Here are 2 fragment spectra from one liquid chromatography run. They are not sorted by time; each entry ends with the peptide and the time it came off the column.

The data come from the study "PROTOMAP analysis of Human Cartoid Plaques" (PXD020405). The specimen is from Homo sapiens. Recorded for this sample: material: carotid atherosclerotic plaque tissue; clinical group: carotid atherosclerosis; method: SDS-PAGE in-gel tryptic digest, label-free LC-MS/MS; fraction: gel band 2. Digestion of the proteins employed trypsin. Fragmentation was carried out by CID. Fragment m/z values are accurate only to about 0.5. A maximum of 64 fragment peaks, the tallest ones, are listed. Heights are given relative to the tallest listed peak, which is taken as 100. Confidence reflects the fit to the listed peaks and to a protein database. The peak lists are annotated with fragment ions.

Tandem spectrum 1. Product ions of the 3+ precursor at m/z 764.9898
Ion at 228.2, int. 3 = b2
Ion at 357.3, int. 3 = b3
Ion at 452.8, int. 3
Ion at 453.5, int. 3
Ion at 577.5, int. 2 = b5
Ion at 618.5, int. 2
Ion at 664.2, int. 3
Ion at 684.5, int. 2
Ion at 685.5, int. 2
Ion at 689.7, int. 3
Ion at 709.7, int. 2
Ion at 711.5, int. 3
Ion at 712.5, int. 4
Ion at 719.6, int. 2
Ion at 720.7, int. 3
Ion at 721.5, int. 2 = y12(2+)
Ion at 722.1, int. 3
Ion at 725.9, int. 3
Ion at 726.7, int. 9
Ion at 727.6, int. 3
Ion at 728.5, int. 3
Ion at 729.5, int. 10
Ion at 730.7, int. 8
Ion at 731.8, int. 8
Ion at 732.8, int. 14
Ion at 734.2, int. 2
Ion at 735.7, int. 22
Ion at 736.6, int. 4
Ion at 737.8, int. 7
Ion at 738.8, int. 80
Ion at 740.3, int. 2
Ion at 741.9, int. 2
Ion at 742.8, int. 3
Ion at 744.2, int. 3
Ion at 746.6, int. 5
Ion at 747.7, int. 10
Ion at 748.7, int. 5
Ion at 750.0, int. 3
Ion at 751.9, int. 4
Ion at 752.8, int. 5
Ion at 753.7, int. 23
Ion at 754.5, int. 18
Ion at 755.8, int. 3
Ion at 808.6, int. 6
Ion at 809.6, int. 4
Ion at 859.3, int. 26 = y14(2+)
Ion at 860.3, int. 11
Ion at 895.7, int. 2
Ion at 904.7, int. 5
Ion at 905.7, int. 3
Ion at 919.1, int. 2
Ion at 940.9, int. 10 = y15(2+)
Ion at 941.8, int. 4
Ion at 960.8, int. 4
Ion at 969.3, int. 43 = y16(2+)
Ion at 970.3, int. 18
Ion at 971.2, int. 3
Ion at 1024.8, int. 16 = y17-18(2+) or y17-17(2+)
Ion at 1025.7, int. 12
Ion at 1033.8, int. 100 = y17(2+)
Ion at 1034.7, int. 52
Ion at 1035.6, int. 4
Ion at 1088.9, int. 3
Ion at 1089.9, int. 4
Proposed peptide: VQEGYTC[Propionamide]DC[Carbamidomethyl]FDGYHLDTAK
Conf.: 90%
Elution time: 94.1 minutes

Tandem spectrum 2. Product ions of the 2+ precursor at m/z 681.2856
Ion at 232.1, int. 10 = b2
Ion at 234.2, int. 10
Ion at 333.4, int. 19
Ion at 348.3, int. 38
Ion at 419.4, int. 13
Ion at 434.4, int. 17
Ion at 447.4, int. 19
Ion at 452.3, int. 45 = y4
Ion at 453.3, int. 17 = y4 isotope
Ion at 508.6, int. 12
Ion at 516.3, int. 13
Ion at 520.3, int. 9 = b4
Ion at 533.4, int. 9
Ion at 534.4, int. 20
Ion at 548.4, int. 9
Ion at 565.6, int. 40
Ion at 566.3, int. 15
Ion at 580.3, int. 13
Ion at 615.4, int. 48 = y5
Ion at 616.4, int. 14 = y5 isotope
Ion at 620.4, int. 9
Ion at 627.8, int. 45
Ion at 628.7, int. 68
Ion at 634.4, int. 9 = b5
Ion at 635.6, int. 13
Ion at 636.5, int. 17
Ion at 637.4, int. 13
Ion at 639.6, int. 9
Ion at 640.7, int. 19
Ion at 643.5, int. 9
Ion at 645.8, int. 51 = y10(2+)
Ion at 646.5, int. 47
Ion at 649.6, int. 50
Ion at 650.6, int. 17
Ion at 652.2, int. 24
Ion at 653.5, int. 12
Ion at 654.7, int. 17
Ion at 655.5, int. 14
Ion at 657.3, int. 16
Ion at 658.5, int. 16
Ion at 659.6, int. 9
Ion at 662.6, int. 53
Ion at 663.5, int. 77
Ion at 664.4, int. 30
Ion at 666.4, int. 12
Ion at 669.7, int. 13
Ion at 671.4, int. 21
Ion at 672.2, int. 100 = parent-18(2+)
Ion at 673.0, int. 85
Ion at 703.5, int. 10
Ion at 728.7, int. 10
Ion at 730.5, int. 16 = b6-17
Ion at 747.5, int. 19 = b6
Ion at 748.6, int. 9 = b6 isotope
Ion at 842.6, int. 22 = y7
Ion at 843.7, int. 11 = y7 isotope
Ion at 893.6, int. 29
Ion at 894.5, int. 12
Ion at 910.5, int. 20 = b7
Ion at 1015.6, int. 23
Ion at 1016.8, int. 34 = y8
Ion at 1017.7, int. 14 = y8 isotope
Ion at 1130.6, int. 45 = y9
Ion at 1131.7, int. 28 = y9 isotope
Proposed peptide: AC[Carbamidomethyl]NC[Propionamide]NLYGTM[Oxidation]K
Conf.: 90%
Elution time: 54.6 minutes